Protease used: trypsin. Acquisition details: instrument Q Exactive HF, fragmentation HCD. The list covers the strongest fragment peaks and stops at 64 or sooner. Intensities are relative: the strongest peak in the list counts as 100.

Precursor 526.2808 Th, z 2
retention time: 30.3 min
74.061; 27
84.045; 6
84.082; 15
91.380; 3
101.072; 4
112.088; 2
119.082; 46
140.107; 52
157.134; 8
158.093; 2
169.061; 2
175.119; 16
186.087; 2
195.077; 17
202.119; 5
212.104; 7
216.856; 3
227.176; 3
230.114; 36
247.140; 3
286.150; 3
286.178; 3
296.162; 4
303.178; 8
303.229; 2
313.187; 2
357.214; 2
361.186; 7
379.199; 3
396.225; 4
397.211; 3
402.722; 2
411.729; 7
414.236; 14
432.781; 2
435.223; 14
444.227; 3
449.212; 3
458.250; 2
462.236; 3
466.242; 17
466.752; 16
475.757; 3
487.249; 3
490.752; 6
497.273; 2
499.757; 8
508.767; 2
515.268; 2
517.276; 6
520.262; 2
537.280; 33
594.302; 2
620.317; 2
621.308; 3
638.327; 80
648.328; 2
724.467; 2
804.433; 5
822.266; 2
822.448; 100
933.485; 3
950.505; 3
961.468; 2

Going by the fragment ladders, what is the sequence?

The precursor, m/z 526.2808 with charge state 2+, has neutral mass 1050.547 Da.

Reading from the C-terminal end, the y series starts at water plus a proton (19.018):
y1 175.119: +156.101 = R
y2 303.178: +128.059 = Q
y3 466.242: +163.064 = Y
y4 537.280: +71.038 = A
y5 638.327: +101.047 = T
y(n) 822.448: +184.121 = maybe A + L/I; order not shown
y(n) 950.505: +128.057 = Q
Taking the last y ion from MH+ leaves 101.05 = T

Take a proton (1.007) as the start and read the b series from the N-terminus:
b2 230.114: +229.107 = maybe Q + T; order not shown
b(n) 414.236: +184.122 = maybe A + L/I; order not shown

Combined: TQ(184.122 Da)TAYQR. These steps give only the mass of each gap.

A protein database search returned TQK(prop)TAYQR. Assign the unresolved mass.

184.122: K(prop), 184.121 by calculation
Total: 1050.546 Da calculated, 1050.547 Da from the precursor.

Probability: 90%
Marked peaks:
mz,ion
175.119,y_1
303.178,y_2
466.242,y_3
537.280,y_4
638.327,y_5
822.448,y_6
411.729,y_6++
950.505,y_7
475.757,y_7++
230.114,b_2
414.236,b_3
158.093,y_1-NH3
286.150,y_2-NH3
449.212,y_3-NH3
620.317,y_5-H2O
804.433,y_6-H2O
402.722,y_6-H2O++
933.485,y_7-NH3
466.752,y_7-H2O++
212.104,b_2-H2O
396.225,b_3-H2O
397.211,b_3-NH3
497.273,b_4-H2O
74.061,a_1
202.119,a_2
517.276,precursor-H2O++
286.178,int. K(prop)T
313.187,int. QK(prop)
357.214,int. K(prop)TA
84.045,imm(Q-NH3)
101.072,imm(Q)
112.088,imm(R-NH3)